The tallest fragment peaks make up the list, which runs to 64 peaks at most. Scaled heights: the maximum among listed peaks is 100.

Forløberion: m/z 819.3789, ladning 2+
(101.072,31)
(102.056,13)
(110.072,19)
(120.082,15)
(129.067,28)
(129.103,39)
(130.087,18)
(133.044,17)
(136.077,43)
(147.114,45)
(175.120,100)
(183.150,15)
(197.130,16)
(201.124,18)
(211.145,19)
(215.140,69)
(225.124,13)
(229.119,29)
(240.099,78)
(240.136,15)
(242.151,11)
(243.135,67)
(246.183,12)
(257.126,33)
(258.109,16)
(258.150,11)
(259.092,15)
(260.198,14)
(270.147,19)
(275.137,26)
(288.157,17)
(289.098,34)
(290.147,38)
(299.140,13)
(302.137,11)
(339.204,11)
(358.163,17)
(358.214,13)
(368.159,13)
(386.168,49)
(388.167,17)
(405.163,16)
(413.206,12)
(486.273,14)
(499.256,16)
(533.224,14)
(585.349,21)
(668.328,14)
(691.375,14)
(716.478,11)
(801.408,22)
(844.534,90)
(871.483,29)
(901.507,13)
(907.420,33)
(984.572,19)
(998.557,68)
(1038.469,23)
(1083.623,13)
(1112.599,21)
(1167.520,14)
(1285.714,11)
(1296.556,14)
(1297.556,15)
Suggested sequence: ELVEEMGC(cam)SEDIVK
Match probability: 99%
Modified residues: carbamidomethylation on C8 | Mass error: +6.6 ppm | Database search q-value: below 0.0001 | Source protein: Fumarate reductase (OSM2, Q5AKX2) | Taxon: Candida albicans | Neutral mass: 1636.743 Da
Fragment assignments:
102.056: a1
129.103: y1-18
130.087: y1-17
133.044: imm(C(cam))
147.114: y1
215.140: a2
225.124: b2-18
243.135: b2
246.183: y2
907.420: y8
1038.469: y9
1167.520: y10
1296.556: y11
1297.556: y11 isotope

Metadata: Organism(s): Candida albicans. The sample: material: isolated mitochondria; extract: FASP trypsin digest. Proteolysis was carried out with trypsin. Fragmentation was carried out by HCD, with LTQ Orbitrap Elite as the instrument.